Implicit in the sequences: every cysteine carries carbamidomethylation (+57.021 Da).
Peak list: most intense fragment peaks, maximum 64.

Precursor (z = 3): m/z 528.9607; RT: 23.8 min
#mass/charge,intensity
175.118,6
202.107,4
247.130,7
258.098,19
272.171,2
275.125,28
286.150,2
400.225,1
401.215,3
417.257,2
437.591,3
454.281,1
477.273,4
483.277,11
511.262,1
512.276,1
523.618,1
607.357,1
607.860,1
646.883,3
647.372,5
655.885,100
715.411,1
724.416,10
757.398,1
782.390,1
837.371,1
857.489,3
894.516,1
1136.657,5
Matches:
* HHPSIRPTLEGGKR - 0.90
PTMs: none
Molecular formula: C68H113N25O19
Calculated monoisotopic mass: 1583.8645 Da
Precursor mass error: -2.6 ppm
Explained intensity: 80%
Bond coverage: 6 of 13
From protein: Electron transfer flavoprotein-ubiquinone oxidoreductase, mitochondrial (ETFDH, Q16134)
Protein's organism: Homo sapiens
Fragment ions: 175.118 (y1), 247.130 (a2), 275.125 (b2), 400.225 (y4-NH3), 417.257 (y4), 437.591 (y12³⁺), 454.281 (internal PSIR), 483.277 (y13³⁺), 607.357 (y11²⁺), 607.860 (y11²⁺ iso1), 646.883 (y12-H2O²⁺), 647.372 (y12-NH3²⁺), 655.885 (y12²⁺), 715.411 (y13-H2O²⁺), 724.416 (y13²⁺), 857.489 (y8)

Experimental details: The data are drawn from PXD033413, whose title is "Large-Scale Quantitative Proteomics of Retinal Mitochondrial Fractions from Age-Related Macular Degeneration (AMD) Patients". Sample origin: Homo sapiens. Enzyme used for proteolysis: trypsin. For these measurements the instrument was Orbitrap Fusion Lumos.